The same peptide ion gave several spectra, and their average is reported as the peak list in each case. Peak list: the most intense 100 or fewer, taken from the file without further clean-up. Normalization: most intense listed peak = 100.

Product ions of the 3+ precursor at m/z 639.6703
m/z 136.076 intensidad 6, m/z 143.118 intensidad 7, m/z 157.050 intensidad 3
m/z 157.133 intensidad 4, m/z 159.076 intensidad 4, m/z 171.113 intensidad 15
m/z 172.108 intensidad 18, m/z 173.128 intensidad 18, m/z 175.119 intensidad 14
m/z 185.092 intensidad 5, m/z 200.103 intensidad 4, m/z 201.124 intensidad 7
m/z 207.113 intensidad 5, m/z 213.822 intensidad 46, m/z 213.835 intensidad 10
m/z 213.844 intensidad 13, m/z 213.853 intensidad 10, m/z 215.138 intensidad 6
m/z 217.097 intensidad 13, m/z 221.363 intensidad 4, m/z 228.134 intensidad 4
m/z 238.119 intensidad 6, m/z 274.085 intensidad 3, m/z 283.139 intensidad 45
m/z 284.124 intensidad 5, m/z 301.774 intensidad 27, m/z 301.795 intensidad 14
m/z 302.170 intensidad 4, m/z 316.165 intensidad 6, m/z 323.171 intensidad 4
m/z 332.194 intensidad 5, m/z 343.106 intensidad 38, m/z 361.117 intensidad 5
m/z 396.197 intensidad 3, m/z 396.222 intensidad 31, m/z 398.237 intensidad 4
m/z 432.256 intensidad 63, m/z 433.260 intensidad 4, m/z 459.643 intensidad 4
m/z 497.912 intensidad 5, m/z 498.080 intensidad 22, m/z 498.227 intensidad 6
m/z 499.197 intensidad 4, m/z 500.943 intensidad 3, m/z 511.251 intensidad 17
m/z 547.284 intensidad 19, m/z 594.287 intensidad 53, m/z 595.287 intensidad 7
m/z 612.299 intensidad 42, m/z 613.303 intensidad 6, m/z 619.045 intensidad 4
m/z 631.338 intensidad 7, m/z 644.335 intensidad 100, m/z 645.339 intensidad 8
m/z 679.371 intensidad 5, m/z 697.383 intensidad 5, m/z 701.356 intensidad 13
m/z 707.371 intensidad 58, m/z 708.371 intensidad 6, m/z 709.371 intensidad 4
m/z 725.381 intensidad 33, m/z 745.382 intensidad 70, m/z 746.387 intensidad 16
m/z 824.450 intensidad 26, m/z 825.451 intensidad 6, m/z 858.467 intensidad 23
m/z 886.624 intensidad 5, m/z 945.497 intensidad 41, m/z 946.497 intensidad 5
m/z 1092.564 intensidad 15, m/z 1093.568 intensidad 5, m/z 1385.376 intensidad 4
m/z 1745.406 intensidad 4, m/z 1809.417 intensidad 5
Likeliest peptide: (+58.01)-PQIDTLVFSITPDASVR 0.99
PTMs: carboxymethylation on the N-terminus; Monoisotopic mass: 1915.9891 Da; Share of listed intensity explained: 36%; Cleavages seen: 9 of 16; Species: Escherichia coli
Annotated peaks:
644.335 → y_6
745.382 → y_7
432.256 → y_4
945.497 → y_9
858.467 → y_8
547.284 → y_5
172.108 → y_3-H2O^2
746.387 → y_7+i
1092.564 → y_10
175.119 → y_1
645.339 → y_6+i
946.497 → y_9+i
1093.568 → y_10+i
284.124 → b_2
302.170 → internal-SIT
433.260 → y_4+i

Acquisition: The sample was obtained from Escherichia coli. Fragmentation = HCD.